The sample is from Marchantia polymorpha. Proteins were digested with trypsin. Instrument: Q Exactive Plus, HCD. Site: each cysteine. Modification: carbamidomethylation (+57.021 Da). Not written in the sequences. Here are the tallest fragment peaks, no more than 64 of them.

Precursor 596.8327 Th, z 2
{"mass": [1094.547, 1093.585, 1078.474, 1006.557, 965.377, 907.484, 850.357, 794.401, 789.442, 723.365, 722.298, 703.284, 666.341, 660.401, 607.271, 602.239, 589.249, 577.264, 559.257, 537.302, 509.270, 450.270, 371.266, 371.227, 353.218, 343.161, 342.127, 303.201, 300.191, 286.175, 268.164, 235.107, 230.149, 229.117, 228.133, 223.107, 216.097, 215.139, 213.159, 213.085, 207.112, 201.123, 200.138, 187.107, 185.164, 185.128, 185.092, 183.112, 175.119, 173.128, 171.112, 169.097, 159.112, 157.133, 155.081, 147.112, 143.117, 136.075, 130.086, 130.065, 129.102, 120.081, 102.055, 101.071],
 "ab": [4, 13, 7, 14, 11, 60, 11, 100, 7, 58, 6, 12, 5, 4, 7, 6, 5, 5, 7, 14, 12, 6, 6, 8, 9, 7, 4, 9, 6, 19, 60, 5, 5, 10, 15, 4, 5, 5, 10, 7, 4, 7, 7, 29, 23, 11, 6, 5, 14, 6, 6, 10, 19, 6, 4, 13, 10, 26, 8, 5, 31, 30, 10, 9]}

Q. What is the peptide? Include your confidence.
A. VSVIAGESFGVK
Est. probability: 99%
Alternatives: none in contention

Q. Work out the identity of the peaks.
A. 147.11 y1; 303.20 y3; 450.27 y4; 537.30 y5; 666.34 y6; 723.37 y7; 794.40 y8; 907.48 y9; 1006.56 y10; 1093.59 y11; 187.11 b2; 286.18 b3; 129.10 y1-H2O; 130.09 y1-NH3; 169.10 b2-H2O; 268.16 b3-H2O; 159.11 a2; 157.13 int IA-CO; 185.13 int IA; 185.16 int VI-CO; 207.11 int SF-CO; 213.16 int VI; 235.11 int SF; 300.19 int SVI; 371.23 int SVIA; 102.06 imm. E; 120.08 imm. F

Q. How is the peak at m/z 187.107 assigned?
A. At m/z 187.107 the ion is b2, which denotes the first 2 residues (VS), charge 1+.

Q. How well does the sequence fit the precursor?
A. The m/z should be 596.8322 in theory, so the error is +0.8 ppm.